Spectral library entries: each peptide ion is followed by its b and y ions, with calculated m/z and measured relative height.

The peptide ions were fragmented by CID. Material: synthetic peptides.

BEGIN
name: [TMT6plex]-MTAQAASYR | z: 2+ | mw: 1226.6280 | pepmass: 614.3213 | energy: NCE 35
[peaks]
175.119, 110 y1
248.629, 40 y4^2+
338.182, 70 y2
348.177, 10 y6^2+
361.211, 430 b1
383.696, 30 y7^2+
425.214, 100 y3
434.220, 50 y8^2+
462.258, 260 b2
496.251, 190 y4
533.295, 310 b3
567.289, 190 y5
661.354, 530 b4
695.347, 160 y6
732.391, 540 b5
766.384, 380 y7
803.428, 690 b6
867.432, 1000 y8
890.460, 580 b7
1053.524, 350 b8
END

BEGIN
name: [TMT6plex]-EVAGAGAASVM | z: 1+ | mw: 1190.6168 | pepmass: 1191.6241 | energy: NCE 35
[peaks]
359.213, 77 b1
458.281, 185 b2
529.318, 277 b3
586.340, 246 b4
657.377, 385 b5
714.398, 400 b6
734.350, 15 y9
785.435, 723 b7
833.419, 15 y10
856.473, 1000 b8
943.505, 861 b9
1042.573, 569 b10
END

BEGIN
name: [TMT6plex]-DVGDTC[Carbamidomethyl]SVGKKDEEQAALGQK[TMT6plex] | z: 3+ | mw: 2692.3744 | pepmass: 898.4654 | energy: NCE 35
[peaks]
345.197, 200 b1
373.242, 20 y5^2+
376.276, 1000 y1
444.266, 80 b2
501.287, 80 b3
504.334, 80 y2
537.311, 20 y8^2+
561.356, 380 y3
616.314, 760 b4
624.808, 10 b10^2+
659.346, 50 y10^2+
674.440, 380 y4
688.856, 490 b11^2+
717.362, 100 b5
723.393, 90 y11^2+
745.477, 360 y5
746.369, 680 b12^2+
787.441, 40 y12^2+
810.890, 230 b13^2+
815.952, 30 y13^2+
816.514, 290 y6
875.412, 410 b14^2+
877.392, 900 b6
909.002, 20 y15^2+
939.441, 370 b15^2+
944.573, 220 y7
964.424, 30 b7
974.960, 570 b16^2+
989.017, 30 y16^2+
1010.478, 680 b17^2+
1039.541, 930 y17^2+
1063.493, 20 b8
1067.020, 400 b18^2+
1073.615, 140 y8
1095.531, 150 b19^2+
1097.055, 140 y18^2+
1120.514, 10 b9
1125.565, 260 y19^2+
1159.560, 120 b20^2+
1175.099, 370 y20^2+
1202.658, 350 y9
1248.609, 20 b10
1317.685, 80 y10
1376.704, 20 b11
1445.780, 10 y11
1491.731, 30 b12
1620.774, 20 b13
1749.816, 20 b14
END

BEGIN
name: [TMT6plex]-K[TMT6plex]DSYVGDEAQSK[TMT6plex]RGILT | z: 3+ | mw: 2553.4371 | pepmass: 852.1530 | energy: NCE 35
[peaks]
351.731, 90 b2^2+
395.247, 30 b3^2+
458.811, 20 y6^2+
476.779, 50 b4^2+
502.327, 20 y7^2+
526.313, 50 b5^2+
554.824, 10 b6^2+
559.356, 50 y5
566.356, 40 y8^2+
587.428, 70 b1
601.875, 290 y9^2+
612.337, 240 b7^2+
666.396, 1000 y10^2+
676.859, 80 b8^2+
702.455, 380 b2
712.377, 130 b9^2+
723.909, 50 y11^2+
752.420, 40 y12^2+
776.406, 70 b10^2+
789.487, 30 b3
801.954, 100 y13^2+
819.922, 80 b11^2+
883.486, 20 y14^2+
916.614, 20 y6
927.002, 590 y15^2+
952.550, 50 b4
984.515, 110 y16^2+
998.551, 50 b12^2+
1003.646, 40 y7
1051.619, 70 b5
1076.602, 10 b13^2+
1105.113, 10 b14^2+
1108.640, 30 b6
1131.705, 60 y8
1161.655, 10 b15^2+
1202.742, 40 y9
1223.667, 520 b7
1331.784, 70 y10
1352.710, 80 b8
1423.747, 10 b9
1446.811, 10 y11
1503.833, 30 y12
1551.806, 10 b10
1852.997, 20 y15
END

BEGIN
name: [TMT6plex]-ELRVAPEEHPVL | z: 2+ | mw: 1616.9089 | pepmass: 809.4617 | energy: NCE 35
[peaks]
328.223, 70 y3
359.213, 50 b1
448.282, 20 b6^2+
465.282, 50 y4
512.803, 70 b7^2+
573.817, 20 y10^2+
577.324, 270 b8^2+
594.325, 30 y5
628.398, 60 b3
630.359, 40 y11^2+
645.854, 700 b9^2+
694.380, 400 b10^2+
723.367, 20 y6
727.466, 40 b4
743.914, 1000 b11^2+
798.503, 80 b5
820.420, 60 y7
895.556, 20 b6
990.525, 20 y9
1024.599, 160 b7
1146.627, 10 y10
1153.641, 220 b8
1259.711, 40 y11
1290.700, 470 b9
END

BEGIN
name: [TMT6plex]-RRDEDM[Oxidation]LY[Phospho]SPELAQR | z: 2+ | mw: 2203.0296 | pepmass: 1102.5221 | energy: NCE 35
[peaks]
374.215, 30 y3
386.271, 290 b1
400.717, 20 y7^2+
487.299, 120 y4
542.372, 90 b2
581.298, 20 b7^2+
616.341, 20 y5
657.399, 490 b3
702.813, 80 b8^2+
713.394, 310 y6
746.329, 20 b9^2+
774.326, 30 y12^2+
786.442, 100 b4
794.855, 40 b10^2+
800.426, 70 y7
831.839, 60 y13^2+
859.376, 110 b11^2+
901.469, 1000 b5
909.890, 20 y14^2+
951.437, 120 b13^2+
1015.466, 180 b14^2+
1043.456, 180 y8
1048.504, 350 b6
1156.540, 70 y9
1161.588, 70 b7
1303.575, 620 y10
1404.618, 30 b8
1418.602, 110 y11
1491.650, 20 b9
1547.645, 150 y12
1662.672, 30 y13
1717.745, 40 b11
1830.829, 40 b12
END

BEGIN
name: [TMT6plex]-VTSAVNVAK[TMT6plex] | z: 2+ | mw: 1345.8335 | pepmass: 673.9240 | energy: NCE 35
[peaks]
329.239, 430 b1
330.716, 70 y4^2+
376.276, 780 y1
415.768, 20 y6^2+
430.286, 220 b2
447.313, 630 y2
459.285, 20 y7^2+
509.808, 40 y8^2+
517.318, 300 b3
546.381, 290 y3
588.355, 680 b4
687.424, 430 b5
759.493, 510 y5
801.467, 440 b6
830.530, 250 y6
900.535, 570 b7
917.562, 400 y7
971.572, 430 b8
1018.609, 1000 y8
END

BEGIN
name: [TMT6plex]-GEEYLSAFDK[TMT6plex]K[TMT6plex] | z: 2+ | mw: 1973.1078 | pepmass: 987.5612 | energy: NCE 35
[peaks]
376.276, 40 y1
416.234, 70 b2
545.277, 150 b3
577.353, 50 y6^2+
633.895, 10 y7^2+
708.340, 200 b4
715.426, 80 y8^2+
733.534, 1000 y2
779.948, 60 y9^2+
799.927, 50 b10^2+
821.424, 210 b5
844.469, 20 y10^2+
848.561, 90 y3
908.456, 310 b6
995.629, 50 y4
1066.666, 120 y5
1126.562, 70 b8
1153.698, 240 y6
1241.589, 770 b9
1266.782, 90 y7
1429.846, 90 y8
1558.888, 40 y9
1598.847, 30 b10
END

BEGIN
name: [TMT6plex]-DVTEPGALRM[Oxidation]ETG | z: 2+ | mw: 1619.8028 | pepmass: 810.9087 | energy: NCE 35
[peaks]
345.197, 910 b1
444.266, 130 b2
453.165, 20 y4
474.234, 20 y9^2+
538.756, 10 y10^2+
545.313, 160 b3
584.830, 230 b9^2+
589.280, 60 y11^2+
609.266, 30 y5
638.814, 30 y12^2+
658.348, 90 b10^2+
674.356, 1000 b4
722.350, 70 y6
722.869, 430 b11^2+
771.409, 70 b5
773.393, 300 b12^2+
793.387, 240 y7
828.430, 40 b6
899.467, 120 b7
947.461, 620 y9
1012.551, 110 b8
1076.504, 50 y10
1168.652, 20 b9
1177.552, 110 y11
1276.620, 500 y12
END

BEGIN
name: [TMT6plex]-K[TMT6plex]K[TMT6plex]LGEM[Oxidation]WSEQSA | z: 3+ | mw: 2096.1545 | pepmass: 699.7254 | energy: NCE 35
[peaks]
472.847, 77 b2^2+
529.389, 154 b3^2+
587.428, 154 b1
622.421, 539 b5^2+
788.978, 308 b7^2+
832.494, 308 b8^2+
897.015, 1000 b9^2+
961.045, 693 b10^2+
END

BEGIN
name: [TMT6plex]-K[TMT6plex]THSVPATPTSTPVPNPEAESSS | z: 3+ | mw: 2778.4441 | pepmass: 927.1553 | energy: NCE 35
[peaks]
409.157, 20 y4
413.271, 40 b3^2+
456.787, 100 b4^2+
480.194, 20 y5
506.321, 340 b5^2+
554.848, 30 b6^2+
587.428, 30 b1
590.366, 130 b7^2+
640.890, 270 b8^2+
688.476, 60 b2
689.416, 30 b9^2+
706.289, 370 y7
739.940, 120 b10^2+
783.456, 140 b11^2+
820.332, 80 y8
825.535, 490 b3
833.980, 480 b12^2+
882.506, 90 b13^2+
912.567, 30 b4
917.385, 160 y9
932.041, 930 b14^2+
980.567, 20 b15^2+
1011.635, 440 b5
1016.453, 30 y10
1037.589, 1000 b16^2+
1086.115, 10 b17^2+
1113.506, 440 y11
1150.636, 250 b18^2+
1179.725, 50 b7
1186.155, 200 b19^2+
1214.554, 80 y12
1250.676, 90 b20^2+
1280.773, 110 b8
1301.586, 30 y13
1499.686, 80 y15
1600.734, 20 y16
1768.824, 50 y18
END